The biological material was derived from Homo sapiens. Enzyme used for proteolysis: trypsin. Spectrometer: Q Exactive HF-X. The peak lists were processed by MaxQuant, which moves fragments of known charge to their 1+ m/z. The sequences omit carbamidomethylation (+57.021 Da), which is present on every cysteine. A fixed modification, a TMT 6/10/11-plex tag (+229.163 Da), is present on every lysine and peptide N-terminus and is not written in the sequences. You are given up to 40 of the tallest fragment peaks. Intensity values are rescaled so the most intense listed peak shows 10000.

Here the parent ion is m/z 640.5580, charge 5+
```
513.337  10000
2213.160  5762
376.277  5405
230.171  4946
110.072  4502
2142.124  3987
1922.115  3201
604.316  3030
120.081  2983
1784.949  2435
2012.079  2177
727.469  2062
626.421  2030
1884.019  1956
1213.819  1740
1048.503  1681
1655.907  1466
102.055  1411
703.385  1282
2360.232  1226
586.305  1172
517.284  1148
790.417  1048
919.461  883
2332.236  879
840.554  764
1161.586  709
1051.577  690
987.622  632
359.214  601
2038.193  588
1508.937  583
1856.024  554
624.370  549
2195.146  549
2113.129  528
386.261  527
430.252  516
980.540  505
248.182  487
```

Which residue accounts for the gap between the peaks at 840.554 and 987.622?
The distance between the peaks is 147.068, which fits the residue mass of phenylalanine (F), 147.068.

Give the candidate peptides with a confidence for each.
#1 EASSVSEELHKEVQEAFLTLHK, probability 99%

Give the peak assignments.
102.055 = E immonium, 110.072 = H immonium, 120.081 = F immonium, 230.171 = intact tag, 359.214 = b1+, 376.277 = y1+, 430.252 = b2+, 513.337 = y2+, 517.284 = b3+, 586.305 = b4-H2O+, 604.316 = b4+, 624.370 = int HKE, 626.421 = y3+, 703.385 = b5+, 727.469 = y4+, 790.417 = b6+, 840.554 = y5+, 919.461 = b7+, 987.622 = y6+, 1048.503 = b8+, 1161.586 = b9+, 1655.907 = b11+, 1784.949 = b12+, 1856.024 = a13+, 1884.019 = b13+, 2012.079 = b14+, 2038.193 = y13+, 2195.146 = b16-NH3+

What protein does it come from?
Alpha-ketoglutarate-dependent dioxygenase FTO (FTO, Q9C0B1), residues 53 to 74.

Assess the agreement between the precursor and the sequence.
m/z (calc) = 640.5581; error = -0.1 ppm.

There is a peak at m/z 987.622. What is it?
Peak at m/z 987.622, assigned y6+: the last 6 residues (FLTLHK), charge 1+.